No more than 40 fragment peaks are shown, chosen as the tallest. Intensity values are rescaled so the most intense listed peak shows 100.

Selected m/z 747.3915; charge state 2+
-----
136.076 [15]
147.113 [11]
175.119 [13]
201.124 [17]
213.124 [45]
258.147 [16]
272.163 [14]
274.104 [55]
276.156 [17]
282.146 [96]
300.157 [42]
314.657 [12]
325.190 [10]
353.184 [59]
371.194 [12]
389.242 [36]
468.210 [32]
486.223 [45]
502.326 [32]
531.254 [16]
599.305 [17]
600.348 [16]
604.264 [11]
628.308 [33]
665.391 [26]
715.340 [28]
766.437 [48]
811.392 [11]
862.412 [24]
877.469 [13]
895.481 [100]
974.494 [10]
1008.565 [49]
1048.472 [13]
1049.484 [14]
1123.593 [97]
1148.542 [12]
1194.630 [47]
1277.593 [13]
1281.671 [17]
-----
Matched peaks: 147.113: y1 +K; 276.156: y2 +E; 389.242: y3 +L; 502.326: y4 +L; 665.391: y5 +Y; 766.437: y6 +T; 895.481: y7 +E; 1008.565: y8 +I; 1123.593: y9 +D; 1194.630: y10 +A; 1281.671: y11 +S; 213.124: b2 +[+27.9949]-LA; 300.157: b3 +S; 371.194: b4 +A; 486.223: b5 +D; 599.305: b6 +I; 258.147: y2-H2O; 877.469: y7-H2O; 282.146: b3-H2O; 353.184: b4-H2O; 468.210: b5-H2O; 811.392: b8-H2O; 272.163: a3; 274.104: internal SAD; 136.076: immonium Y
First choice: [+27.9949]-LASADIETYLLEK
P(correct): 0.90
Formula: C67H108N14O24 | Calculated mass: 1492.7661 Da | Precursor mass error: +1.6 ppm | Share of listed intensity explained: 80% | Bond coverage: 11 of 12 | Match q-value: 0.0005 | Measured neutral mass: 1492.768 Da | Stretches of unproven order: L1-A2

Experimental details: The sample was obtained from Sus scrofa. Vocal fold dECM made by NaCl lysis, nuclease and isopropanol washes, then cryomilling. Lysates run as a single stacking gel band, reduced with DTT, alkylated with iodoacetic acid, trypsin digested. Nano-LC C18 3 h gradient, Orbitrap Fusion, HCD top speed. For digestion, trypsin was used. The data come from Orbitrap Fusion.